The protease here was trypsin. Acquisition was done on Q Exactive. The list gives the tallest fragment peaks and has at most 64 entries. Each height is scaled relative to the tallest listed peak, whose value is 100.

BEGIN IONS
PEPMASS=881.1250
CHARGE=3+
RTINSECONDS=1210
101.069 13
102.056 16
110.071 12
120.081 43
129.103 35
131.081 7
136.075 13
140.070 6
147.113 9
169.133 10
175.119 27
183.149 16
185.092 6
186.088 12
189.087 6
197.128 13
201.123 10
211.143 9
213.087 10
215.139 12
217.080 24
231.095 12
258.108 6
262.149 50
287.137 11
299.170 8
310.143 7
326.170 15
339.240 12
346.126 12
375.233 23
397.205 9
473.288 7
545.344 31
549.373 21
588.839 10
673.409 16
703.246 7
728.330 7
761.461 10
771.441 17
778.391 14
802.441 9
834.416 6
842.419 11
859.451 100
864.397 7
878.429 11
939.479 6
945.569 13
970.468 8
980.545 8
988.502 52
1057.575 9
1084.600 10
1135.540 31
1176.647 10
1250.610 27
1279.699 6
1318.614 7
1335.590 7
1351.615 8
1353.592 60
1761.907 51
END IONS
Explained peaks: 175.119 [y1 +R], 262.149 [y2 +S], 375.233 [y3 +I], 545.344 [y5 +GL], 673.409 [y6 +Q], 802.441 [y7 +E], 859.451 [y8 +G], 988.502 [y9 +E], 1250.610 [y11 +DF], 1353.592 [y12 +C], 231.095 [b2 +ET], 1335.590 [y12-H2O], 213.087 [b2-H2O], 310.143 [b3-H2O], 761.461 [b7-H2O], 102.056 [a1], 169.133 [int. PV-CO], 183.149 [int. PL-CO], 186.088 [int. QG], 197.128 [int. PV], 201.123 [int. IS], 211.143 [int. PL], 258.108 [int. EQ], 299.170 [int. QGL], 326.170 [int. PVE], 339.240 [int. PLK], 397.205 [int. PVEA], 549.373 [int. PLKPI], 101.069 [Imm-Q], 120.081 [Imm-F]
Sequence: ETPLKPIPVEALCDFEGEQGLISR, probability 90%